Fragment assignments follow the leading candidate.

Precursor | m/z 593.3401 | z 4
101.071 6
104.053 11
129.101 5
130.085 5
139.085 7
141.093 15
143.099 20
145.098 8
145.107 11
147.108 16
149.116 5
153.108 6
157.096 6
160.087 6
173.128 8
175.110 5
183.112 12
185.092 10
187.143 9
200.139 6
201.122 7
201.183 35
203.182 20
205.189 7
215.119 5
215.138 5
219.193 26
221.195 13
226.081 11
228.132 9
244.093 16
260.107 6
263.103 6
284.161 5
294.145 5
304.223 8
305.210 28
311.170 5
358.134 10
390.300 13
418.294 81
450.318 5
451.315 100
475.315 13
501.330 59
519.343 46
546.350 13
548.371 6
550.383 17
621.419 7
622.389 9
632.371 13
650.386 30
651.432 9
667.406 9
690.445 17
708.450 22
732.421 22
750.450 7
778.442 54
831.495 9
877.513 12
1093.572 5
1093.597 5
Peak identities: y1 +K(+304.21) 451.315 | y2 +V 550.383 | y3 +T 651.432 | y4 +G 708.450 | b1 +(+304.21)-L 418.294 | b2 +T 519.343 | b3 +M 650.386 | b4 +Q 778.442 | b5 +V 877.513 | y4-H2O 690.445 | b2-H2O 501.330 | b3-H2O 632.371 | a1 390.300 | a3 622.389 | a4 750.450 | internal-VT-CO 173.128 | internal-VT-H2O 183.112 | internal-TL-CO 187.143 | internal-QV-CO 200.139 | internal-VT 201.122 | internal-TL 215.138 | internal-NE-H2O 226.081 | internal-QV 228.132 | internal-NE 244.093 | internal-MQ 260.107 | internal-NEN 358.134 | Q immonium 101.071 | M immonium 104.053 | cleaved tag 305.210
Best match: (+304.21)-LTMQVTTLNENLGTVK(+304.21) [secure]
Chemical formula: C89[13C]14H180N26[15N]2O32S
Explained intensity: 64%
Source protein: Early endosome antigen 1 (Eea1, Q8BL66)
Residues: 1239-1254
Neutral mass: 2369.331 Da

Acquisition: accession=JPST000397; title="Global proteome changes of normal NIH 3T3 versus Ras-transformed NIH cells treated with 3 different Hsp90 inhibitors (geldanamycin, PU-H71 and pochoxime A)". The origin of the sample is Mus musculus. The sample: material: cultured fibroblast cells; time: 24 h treatment; medium: DMEM with 10% fetal bovine serum; mixed in run: normal NIH-3T3 and Ras-transformed NIH-3T3 cells treated with vehicle (DMSO), geldanamycin, PU-H71 or pochoxime A. Peptides were generated by digestion with trypsin. What were the spectra measured on? TripleTOF 5600.